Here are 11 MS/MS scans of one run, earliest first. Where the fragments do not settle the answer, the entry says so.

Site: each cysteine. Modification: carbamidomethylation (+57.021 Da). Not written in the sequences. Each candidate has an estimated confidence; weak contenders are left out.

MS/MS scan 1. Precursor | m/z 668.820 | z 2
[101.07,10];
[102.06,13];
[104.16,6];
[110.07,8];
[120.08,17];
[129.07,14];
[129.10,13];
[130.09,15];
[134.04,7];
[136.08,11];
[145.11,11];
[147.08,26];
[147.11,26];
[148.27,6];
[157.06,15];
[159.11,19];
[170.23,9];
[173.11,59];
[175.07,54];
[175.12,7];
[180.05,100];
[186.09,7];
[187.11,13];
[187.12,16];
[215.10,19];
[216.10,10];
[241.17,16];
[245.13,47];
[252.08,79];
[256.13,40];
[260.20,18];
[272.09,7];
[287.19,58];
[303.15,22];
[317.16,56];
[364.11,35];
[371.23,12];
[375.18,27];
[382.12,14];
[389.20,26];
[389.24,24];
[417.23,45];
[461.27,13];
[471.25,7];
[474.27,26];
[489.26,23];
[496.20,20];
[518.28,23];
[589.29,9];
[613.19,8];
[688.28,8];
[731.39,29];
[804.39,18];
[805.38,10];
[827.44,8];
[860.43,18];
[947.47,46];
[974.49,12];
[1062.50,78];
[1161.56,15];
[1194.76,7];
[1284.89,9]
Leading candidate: SSVDSENVEEIK as its M+1 isotope [near certain]
Calculated monoisotopic mass: 1334.6202 Da
Explained intensity: 33%
Backbone bonds with an ion: 9 of 11
Order not shown by the fragments: N7-V8
Fragment matches:
immonium E: 102.06
y1-H2O: 129.10
y1-NH3: 130.09
a2: 147.08
y1: 147.11
b2-H2O: 157.06
b2: 175.07
b3-H2O: 256.13
y2: 260.20
y3-H2O: 371.23
y3: 389.24
internal VEEI: 471.25
y4: 518.28
y6: 731.39
y7: 860.43
y8: 947.47
y9: 1062.50
y10: 1161.56

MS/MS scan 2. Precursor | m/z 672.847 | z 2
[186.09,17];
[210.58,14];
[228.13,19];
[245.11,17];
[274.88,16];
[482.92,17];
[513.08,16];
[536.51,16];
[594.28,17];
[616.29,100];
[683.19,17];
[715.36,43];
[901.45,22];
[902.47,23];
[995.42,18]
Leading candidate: GSINASVVPENEK as its M+1 isotope [very likely]
Calculated monoisotopic mass: 1342.6729 Da
Explained intensity: 54%
Backbone bonds with an ion: 3 of 12
Taxon: Physcomitrium patens
Order not shown by the fragments: G1-A5, S6-V7, P9-K13
Fragment matches:
internal NA: 186.09
internal IN: 228.13
y5: 616.29
y6: 715.36
y8: 901.45

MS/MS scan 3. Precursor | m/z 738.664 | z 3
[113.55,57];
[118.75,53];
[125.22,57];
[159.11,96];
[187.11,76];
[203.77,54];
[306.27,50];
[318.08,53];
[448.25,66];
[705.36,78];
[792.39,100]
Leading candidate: VSGTTEEKDEETDSAADLMGK as its M+1 isotope [toss-up]
Fragment matches:
a2: 159.11
b2: 187.11
y4: 448.25
y7: 705.36
y8: 792.39

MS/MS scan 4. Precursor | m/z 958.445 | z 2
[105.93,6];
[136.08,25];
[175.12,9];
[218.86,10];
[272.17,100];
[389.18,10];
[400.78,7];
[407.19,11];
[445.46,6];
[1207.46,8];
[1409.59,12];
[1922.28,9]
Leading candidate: VGYSVDDGQETTYLDPR as its M+1 isotope [very likely]
Calculated monoisotopic mass: 1913.8643 Da
Explained intensity: 78%
Backbone bonds with an ion: 4 of 16
Taxon: Physcomitrium patens
Order not shown by the fragments: V1-S4, D6-D15
Fragment matches:
immonium Y: 136.08
y1: 175.12
y2: 272.17
b4-H2O: 389.18
b4: 407.19
y12: 1409.59

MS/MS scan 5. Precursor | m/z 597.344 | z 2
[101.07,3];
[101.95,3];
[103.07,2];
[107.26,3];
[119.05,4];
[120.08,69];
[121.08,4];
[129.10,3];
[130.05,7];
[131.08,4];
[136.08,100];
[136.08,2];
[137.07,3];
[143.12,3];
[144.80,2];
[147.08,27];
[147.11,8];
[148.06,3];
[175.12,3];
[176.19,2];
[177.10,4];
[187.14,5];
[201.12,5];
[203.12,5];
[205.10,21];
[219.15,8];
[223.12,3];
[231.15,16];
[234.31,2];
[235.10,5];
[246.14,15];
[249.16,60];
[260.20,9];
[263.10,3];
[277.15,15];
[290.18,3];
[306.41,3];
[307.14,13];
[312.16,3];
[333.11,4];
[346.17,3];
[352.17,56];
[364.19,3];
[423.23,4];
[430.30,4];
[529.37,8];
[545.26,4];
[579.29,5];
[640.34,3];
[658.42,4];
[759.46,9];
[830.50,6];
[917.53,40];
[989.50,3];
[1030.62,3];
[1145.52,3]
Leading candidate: YLSATEVGILK [near certain]
Calculated monoisotopic mass: 1192.6703 Da
Explained intensity: 46%
Backbone bonds with an ion: 9 of 10
Taxon: Physcomitrium patens
Order not shown by the fragments: G8-I9
Fragment matches:
y1-H2O: 129.10
immonium Y: 136.08
y1: 147.11
internal LS: 201.12
a2: 249.16
y2: 260.20
b2: 277.15
b3-H2O: 346.17
b3: 364.19
y4: 430.30
y5: 529.37
y6: 658.42
y7: 759.46
y8: 830.50
y9: 917.53
y10: 1030.62

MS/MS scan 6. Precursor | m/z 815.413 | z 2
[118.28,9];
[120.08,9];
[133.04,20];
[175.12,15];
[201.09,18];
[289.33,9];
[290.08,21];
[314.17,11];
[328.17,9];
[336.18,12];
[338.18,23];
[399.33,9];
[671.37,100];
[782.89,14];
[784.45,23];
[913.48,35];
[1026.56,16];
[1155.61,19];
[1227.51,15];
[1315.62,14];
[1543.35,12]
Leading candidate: EALCELEIPHVYR as its M+1 isotope [near certain]
Calculated monoisotopic mass: 1627.8028 Da
Explained intensity: 73%
Backbone bonds with an ion: 9 of 12
Taxon: Physcomitrium patens
Order not shown by the fragments: E1-A2, P9-V11
Fragment matches:
immonium C(cam): 133.04
y1: 175.12
b2: 201.09
internal CE: 290.08
b3: 314.17
y2: 338.18
y5: 671.37
y6: 784.45
y7: 913.48
y8: 1026.56
y9: 1155.61

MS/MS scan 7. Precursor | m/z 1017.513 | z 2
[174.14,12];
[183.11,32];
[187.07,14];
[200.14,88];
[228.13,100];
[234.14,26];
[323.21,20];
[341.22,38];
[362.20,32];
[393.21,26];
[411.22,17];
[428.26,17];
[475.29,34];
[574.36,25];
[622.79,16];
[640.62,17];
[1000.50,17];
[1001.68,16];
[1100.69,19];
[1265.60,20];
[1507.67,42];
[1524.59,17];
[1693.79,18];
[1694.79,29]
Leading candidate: QVISVNQDNFDAEVLQSK [very likely]
Calculated monoisotopic mass: 2033.0065 Da
Explained intensity: 67%
Backbone bonds with an ion: 8 of 17
Taxon: Physcomitrium patens
Order not shown by the fragments: Q1-V2, V5-Q7, D8-E13, S17-K18
Fragment matches:
a2: 200.14
b2: 228.13
y2: 234.14
b3-H2O: 323.21
b3: 341.22
y3: 362.20
b4-NH3: 411.22
b4: 428.26
y4: 475.29
y5: 574.36
y11: 1265.60
y15: 1693.79
y15 isotope: 1694.79

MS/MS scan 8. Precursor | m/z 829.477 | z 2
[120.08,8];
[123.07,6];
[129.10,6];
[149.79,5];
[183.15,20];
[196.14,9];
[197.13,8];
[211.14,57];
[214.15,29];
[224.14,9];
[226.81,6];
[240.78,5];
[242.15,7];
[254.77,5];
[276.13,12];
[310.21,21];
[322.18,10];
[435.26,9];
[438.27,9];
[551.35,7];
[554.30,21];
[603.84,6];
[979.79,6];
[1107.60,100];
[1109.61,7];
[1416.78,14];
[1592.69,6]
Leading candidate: QLPLVPGPYGGPPIPR [toss-up]
Fragment matches:
internal LP-CO: 183.15
internal VP: 197.13
internal LP: 211.14
a2: 214.15
b2-H2O: 224.14
b2: 242.15
internal PLV: 310.21
b3-NH3: 322.18
b4-NH3: 435.26
b5: 551.35
y11 2+: 554.30
y12 2+: 603.84
y11: 1107.60
y14: 1416.78

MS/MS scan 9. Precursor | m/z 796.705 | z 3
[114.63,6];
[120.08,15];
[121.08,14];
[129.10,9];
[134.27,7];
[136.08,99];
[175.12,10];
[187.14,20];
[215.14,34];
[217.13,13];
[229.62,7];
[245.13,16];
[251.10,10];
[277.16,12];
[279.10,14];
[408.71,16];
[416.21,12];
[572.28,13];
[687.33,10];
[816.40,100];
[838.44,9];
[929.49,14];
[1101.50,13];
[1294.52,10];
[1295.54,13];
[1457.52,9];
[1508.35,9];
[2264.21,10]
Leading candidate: AAEKGETVDDYDYLPFFYSR as its M+2 isotope [very likely]
Calculated monoisotopic mass: 2385.0801 Da
Explained intensity: 67%
Backbone bonds with an ion: 6 of 19
Taxon: Physcomitrium patens
Order not shown by the fragments: A1-T7, V8-D12, P15-F16, F17-S19
Fragment matches:
immonium F: 120.08
immonium Y: 136.08
y1: 175.12
y2-NH3: 245.13
internal YS: 251.10
internal YL: 277.16
internal DY: 279.10
y6 2+: 408.71
internal KGET: 416.21
y4: 572.28
b7: 687.33
y6: 816.40
y7: 929.49
b12: 1294.52

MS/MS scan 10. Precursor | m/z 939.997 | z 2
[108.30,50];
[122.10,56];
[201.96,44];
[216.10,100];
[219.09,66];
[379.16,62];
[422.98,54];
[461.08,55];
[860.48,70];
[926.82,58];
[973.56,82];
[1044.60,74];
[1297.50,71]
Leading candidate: SQYLDDIAILTN[Deamidated]GTVVR [likely]
Fragment matches:
b2: 216.10
b3: 379.16
y8: 860.48
y9: 973.56
y10: 1044.60

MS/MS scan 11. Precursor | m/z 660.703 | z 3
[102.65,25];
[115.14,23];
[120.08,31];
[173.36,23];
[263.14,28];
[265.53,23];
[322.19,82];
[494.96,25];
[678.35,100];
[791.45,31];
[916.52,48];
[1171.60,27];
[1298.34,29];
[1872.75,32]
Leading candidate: HPALLLVDGVSSIGAIDFR [toss-up]
Fragment matches:
immonium F: 120.08
y2: 322.19
y6: 678.35
y7: 791.45
b9: 916.52

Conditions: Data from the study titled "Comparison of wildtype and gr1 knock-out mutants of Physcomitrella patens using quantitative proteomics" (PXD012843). Organism of origin: Physcomitrium patens. Sample conditions: material: protonema; treatment: high light; time: 1 h; mixed genotypes: wild type background (plastid roGFP2 sensor line) and gr1 knockout. The digest was prepared with trypsin. Precursors were fragmented using HCD; instrument: Q Exactive.